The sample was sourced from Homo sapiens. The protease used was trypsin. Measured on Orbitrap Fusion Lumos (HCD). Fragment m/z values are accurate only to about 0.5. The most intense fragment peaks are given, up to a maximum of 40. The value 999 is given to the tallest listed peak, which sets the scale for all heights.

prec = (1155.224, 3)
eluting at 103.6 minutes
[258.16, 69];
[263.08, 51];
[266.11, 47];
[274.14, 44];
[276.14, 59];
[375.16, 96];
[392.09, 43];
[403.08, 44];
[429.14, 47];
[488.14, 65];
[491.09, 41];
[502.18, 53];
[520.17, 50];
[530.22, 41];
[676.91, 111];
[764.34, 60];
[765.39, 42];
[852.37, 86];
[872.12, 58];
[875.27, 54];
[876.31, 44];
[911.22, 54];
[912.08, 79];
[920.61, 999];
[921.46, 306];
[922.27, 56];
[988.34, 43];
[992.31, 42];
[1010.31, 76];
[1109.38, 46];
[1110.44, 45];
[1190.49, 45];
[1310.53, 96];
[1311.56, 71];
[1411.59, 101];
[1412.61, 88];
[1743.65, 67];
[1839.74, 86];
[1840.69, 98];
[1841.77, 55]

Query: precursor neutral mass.
Result 3462.650 Da; calc: (m/z − 1.00728) × 3.

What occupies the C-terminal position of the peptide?
The residue is lysine (K).

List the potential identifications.
- FDEVSADFVVISWEPPAYTGGCQISNYIVEK (high, 99%)

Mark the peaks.
- y2-H2O, 258.16
- b2, 263.08
- y2, 276.14
- y3, 375.16
- b3, 392.09
- y4, 488.14
- b4, 491.09
- b7, 764.34
- y7, 852.37
- y16^2, 872.12
- b8, 911.22
- y17^2, 920.61
- b9-H2O, 992.31
- b9, 1010.31
- b10, 1109.38
- y12, 1310.53
- y12+i, 1311.56
- y13, 1411.59
- y13+i, 1412.61
- y17, 1839.74
- y17+i, 1840.69